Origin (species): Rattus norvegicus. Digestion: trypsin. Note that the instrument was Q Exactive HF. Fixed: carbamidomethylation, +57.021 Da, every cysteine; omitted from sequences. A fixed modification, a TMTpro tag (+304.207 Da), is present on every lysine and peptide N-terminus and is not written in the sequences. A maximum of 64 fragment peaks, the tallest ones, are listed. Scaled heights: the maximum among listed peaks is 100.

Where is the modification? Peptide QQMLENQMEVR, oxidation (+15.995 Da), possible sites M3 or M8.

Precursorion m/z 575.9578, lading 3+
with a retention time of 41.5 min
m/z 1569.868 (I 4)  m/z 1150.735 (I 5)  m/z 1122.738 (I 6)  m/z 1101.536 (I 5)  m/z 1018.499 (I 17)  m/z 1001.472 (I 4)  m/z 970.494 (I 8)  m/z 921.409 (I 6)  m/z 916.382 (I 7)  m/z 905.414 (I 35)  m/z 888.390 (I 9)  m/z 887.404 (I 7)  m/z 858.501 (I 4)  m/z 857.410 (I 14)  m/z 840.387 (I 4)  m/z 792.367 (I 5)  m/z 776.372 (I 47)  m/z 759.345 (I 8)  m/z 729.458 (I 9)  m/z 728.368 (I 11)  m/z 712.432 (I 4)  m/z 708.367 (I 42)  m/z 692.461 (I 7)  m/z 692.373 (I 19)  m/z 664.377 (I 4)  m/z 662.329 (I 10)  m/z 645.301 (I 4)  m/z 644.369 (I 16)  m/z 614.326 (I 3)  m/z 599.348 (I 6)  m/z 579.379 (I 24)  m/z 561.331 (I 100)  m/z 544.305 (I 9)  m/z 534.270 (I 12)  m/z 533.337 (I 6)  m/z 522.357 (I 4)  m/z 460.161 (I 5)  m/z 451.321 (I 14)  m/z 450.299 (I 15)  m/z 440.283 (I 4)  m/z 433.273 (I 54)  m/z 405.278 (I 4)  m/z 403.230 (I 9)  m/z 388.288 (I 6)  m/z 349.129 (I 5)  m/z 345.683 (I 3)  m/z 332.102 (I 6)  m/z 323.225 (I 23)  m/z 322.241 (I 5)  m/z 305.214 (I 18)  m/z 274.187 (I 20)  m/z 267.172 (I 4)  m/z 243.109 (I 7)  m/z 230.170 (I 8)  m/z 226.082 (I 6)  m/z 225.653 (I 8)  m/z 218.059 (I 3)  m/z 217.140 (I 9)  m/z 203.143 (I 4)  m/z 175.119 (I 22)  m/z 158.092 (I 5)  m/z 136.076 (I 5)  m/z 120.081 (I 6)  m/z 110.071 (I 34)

The modification is located at M3, i.e. QQM[Oxidation]LENQMEVR. Judged by b3 at 708.367, y6 at 776.372 and y7 at 905.414, the fit is to M3 and not to M8.

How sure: confident
Annotation: y1 (175.119), y2 (274.187), y3 (403.230), y4 (534.270), y5 (662.329), y6 (776.372), y7 (905.414), y8 (1018.499), b1 (433.273), b2 (561.331), b3 (708.367), y1-NH3 (158.092), y5-NH3 (645.301), y6-NH3 (759.345), y7-H2O (887.404), y7-NH3 (888.390), y8-NH3 (1001.472), y9-CH4SO (1101.536), b2-NH3 (544.305), b3-CH4SO (644.369), a1 (405.278), a2 (533.337), internal NQ (243.109), whole tag (305.214)